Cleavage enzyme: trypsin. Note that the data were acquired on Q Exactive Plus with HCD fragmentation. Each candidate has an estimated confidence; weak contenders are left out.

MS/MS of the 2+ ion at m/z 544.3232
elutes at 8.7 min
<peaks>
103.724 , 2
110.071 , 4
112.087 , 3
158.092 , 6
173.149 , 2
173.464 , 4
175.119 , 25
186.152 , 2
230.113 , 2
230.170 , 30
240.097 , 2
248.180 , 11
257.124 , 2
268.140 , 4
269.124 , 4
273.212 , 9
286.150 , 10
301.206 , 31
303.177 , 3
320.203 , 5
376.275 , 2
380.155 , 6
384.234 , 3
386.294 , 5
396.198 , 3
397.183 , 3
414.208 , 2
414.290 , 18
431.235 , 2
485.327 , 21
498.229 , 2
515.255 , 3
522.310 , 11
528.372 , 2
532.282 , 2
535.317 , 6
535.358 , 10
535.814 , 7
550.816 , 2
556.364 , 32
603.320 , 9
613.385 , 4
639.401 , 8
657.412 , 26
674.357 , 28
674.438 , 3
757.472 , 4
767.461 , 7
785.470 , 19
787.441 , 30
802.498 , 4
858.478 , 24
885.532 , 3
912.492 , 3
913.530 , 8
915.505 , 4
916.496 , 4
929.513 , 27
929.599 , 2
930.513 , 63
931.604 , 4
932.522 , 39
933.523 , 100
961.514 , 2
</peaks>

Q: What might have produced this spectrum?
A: [TMT6plex]-AIAATQQR
Confidence in the match: 0.99

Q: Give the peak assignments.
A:
175.119 → y1
303.177 → y2
431.235 → y3
532.282 → y4
603.320 → y5
674.357 → y6
787.441 → y7
301.206 → b1
414.290 → b2
485.327 → b3
556.364 → b4
657.412 → b5
785.470 → b6
913.530 → b7
158.092 → y1-NH3
286.150 → y2-NH3
414.208 → y3-NH3
515.255 → y4-NH3
639.401 → b5-H2O
767.461 → b6-H2O
273.212 → a1
386.294 → a2
528.372 → a4
757.472 → a6
885.532 → a7
535.317 → precursor-H2O++
535.814 → precursor-NH3++
230.113 → int(TQ)
257.124 → int(QQ)
112.087 → imm R-NH3
230.170 → tag ion

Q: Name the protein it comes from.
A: HTH APSES-type domain-containing protein (CTHT_0051480, G0SDE3, Chaetomium thermophilum), residues 603 to 610.

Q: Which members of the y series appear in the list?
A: y1, y2, y3, y4, y5, y6 and y7.